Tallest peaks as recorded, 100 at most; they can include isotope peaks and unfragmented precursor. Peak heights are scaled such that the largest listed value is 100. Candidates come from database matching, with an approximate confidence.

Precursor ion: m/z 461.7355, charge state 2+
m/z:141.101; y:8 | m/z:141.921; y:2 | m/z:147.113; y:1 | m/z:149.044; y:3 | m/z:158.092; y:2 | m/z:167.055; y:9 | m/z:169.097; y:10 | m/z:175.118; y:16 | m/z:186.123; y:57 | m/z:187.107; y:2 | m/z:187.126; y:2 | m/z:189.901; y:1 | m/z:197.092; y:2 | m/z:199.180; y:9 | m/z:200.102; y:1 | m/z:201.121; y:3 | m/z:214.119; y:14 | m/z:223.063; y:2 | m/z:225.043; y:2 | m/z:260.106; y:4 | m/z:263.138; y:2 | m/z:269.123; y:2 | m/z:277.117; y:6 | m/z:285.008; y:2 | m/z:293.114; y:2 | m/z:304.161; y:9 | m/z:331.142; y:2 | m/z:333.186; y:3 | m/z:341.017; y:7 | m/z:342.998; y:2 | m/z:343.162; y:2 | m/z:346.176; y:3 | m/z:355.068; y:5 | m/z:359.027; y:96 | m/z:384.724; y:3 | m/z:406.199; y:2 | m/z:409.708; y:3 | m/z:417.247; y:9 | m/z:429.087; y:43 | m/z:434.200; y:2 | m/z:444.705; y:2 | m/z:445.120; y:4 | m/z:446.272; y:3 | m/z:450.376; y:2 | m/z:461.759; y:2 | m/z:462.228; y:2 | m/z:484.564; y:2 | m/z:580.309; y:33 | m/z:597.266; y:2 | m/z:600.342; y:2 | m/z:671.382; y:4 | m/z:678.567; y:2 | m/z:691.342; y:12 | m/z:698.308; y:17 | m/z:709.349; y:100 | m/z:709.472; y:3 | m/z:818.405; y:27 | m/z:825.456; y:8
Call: NVEYIER (prob. 0.98)
Elemental formula: C40H63N11O14
Bonds covered: 5 of 6
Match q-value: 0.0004
Protein match: Zinc finger Ran-binding domain-containing protein 2 (ZRANB2, O95218)
Location: 111-117
Species: Homo sapiens
Residues the ladder does not order: N1-V2
Peak annotations:
158.092  y1-17
175.118  y1
186.123  a2
187.126  a2 M+1
197.092  b2-17
214.119  b2
293.114  internal EY
304.161  y2
343.162  b3
346.176  y5-18^2
406.199  internal EYI
417.247  y3
580.309  y4
691.342  y5-18
709.349  y5

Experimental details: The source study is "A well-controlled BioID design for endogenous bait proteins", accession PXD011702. Sample source (organism): Homo sapiens. Experimental condition: strain: HCT116; material: cells; treatment: doxorubicin and biotin; dose: doxorubicin 1 µM; biotin 50 µM; time: 24 h; medium: McCoy's 5A with dialyzed FBS; extract: streptavidin enrichment of biotinylated proteins. The digesting enzyme was trypsin. The data come from Q Exactive. Fragment peaks have been charge-reduced to 1+ wherever their charge could be determined.